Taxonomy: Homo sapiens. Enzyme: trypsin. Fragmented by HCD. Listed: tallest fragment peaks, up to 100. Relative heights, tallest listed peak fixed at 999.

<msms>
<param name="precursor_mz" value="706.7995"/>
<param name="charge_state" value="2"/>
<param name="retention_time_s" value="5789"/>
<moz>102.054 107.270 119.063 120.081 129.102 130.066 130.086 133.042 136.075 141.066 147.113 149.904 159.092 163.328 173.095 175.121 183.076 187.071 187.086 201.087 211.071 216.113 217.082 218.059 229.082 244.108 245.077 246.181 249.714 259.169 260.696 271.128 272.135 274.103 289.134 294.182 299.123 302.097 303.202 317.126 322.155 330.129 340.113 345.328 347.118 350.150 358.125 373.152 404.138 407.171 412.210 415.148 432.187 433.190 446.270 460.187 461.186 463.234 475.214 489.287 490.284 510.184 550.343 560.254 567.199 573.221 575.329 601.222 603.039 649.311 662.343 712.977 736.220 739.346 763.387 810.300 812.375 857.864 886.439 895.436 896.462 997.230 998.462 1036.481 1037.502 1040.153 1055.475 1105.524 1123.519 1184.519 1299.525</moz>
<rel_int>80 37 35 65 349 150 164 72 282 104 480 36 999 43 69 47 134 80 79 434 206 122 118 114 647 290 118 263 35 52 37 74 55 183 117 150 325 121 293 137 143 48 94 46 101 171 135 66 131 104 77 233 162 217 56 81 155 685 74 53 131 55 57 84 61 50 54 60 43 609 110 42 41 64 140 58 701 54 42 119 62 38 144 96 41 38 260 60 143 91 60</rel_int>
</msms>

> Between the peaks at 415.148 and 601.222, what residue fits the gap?
The match is tryptophan (W): gap 186.074, residue mass 186.079.

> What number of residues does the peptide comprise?
It contains 11 residues.

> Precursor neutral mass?
By the relation M = (m/z − 1.00728) × 2, M is 1411.584 Da.

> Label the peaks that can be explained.
y1 147.113
y2 246.181
y3 303.202
y4 463.234
y5 649.311
y6 812.375
y7 998.462
y8 1055.475
y9 1184.519
b2 229.082
b3 358.125
b4 415.148
b5 601.222
y1-H2O 129.102
y1-NH3 130.086
b2-H2O 211.071
b3-H2O 340.113
a2 201.087
a3 330.129
int EG 187.071
int GW-CO 216.113
int DE-CO 217.082
int C[Carbamidomethyl]G 218.059
int GW 244.108
int DE 245.077
int DEG 302.097
int C[Carbamidomethyl]GV 317.126
int WY-CO 322.155
int WC[Carbamidomethyl] 347.118
int WY 350.150
int EGW 373.152
int WC[Carbamidomethyl]G 404.138
int GWY 407.171
int YWC[Carbamidomethyl] 510.184
int YWC[Carbamidomethyl]G 567.199
immonium E 102.054
immonium C(cam) 133.042
immonium Y 136.075
immonium W 159.092

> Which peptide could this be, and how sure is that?
[Acetyl]-ADEGWYWC[Carbamidomethyl]GVK [secure, 99%]

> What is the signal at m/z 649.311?
m/z 649.311 corresponds to y5, i.e. the last 5 residues (WCGVK), charge 1+.

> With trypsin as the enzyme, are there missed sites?
None.

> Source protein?
Polymeric immunoglobulin receptor (PIGR, P01833), residues 537 to 547.

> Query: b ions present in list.
b2, b3, b4 and b5.